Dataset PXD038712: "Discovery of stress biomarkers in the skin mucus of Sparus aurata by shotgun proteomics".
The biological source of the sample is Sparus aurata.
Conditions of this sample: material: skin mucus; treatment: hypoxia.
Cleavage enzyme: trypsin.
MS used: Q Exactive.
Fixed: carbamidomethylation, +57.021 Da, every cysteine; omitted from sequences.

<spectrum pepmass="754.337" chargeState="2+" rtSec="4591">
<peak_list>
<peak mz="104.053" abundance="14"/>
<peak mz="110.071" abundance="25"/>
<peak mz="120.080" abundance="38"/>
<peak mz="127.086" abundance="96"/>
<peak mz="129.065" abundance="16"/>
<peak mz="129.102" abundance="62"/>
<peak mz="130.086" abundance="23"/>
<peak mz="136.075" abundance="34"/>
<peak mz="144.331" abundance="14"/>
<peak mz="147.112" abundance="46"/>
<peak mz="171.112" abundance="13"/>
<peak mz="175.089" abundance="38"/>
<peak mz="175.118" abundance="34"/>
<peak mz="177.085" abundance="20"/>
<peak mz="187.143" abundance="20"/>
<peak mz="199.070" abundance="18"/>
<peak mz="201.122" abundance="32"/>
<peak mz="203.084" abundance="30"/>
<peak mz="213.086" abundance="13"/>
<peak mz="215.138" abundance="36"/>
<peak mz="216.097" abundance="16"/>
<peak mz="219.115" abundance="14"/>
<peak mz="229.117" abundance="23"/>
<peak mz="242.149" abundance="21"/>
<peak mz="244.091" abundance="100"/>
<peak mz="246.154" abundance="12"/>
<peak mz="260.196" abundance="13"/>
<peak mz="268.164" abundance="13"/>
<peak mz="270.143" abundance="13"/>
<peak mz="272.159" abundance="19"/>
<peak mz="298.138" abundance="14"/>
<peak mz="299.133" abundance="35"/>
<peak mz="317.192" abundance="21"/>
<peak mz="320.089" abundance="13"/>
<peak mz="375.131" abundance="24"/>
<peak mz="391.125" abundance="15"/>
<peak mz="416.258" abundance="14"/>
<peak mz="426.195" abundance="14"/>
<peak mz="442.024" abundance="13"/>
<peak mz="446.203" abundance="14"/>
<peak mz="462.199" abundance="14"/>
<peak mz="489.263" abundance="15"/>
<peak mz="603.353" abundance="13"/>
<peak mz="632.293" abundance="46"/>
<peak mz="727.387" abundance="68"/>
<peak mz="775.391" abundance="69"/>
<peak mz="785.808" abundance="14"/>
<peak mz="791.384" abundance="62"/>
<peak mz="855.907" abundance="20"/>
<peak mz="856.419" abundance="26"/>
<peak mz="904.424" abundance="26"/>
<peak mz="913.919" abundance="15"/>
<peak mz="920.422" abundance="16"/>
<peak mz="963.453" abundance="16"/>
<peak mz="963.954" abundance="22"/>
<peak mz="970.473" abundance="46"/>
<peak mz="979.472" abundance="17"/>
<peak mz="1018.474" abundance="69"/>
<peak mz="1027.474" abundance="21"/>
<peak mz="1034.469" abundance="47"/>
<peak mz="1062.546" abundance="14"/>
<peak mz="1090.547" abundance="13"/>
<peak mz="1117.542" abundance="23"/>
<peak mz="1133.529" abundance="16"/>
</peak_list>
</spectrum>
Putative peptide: AGDMVNEPMM[Oxidation]VAAR
Estimated probability: 0.45
Lower-ranked matches: AGDMVNEPM[Oxidation]MVAAR (prob. 0.30); AGDM[Oxidation]VNEPMMVAAR (prob. 0.25)
Source protein: Vinculin (VCL, A0A671YIS2)
Location: 890-903
Taxon: Sparus aurata
Neutral mass: 1506.659 Da
Fragment ions for the first candidate:
244.091: b3
727.387: y7-CH4SO
791.384: y7
1034.469: y9
970.473: y9-CH4SO
175.118: y1
375.131: b4
242.149: int. VAA
317.192: y3
216.097: a3
920.422: y8
1133.529: y10
129.065: b2
104.053: M immonium
416.258: y4
246.154: y2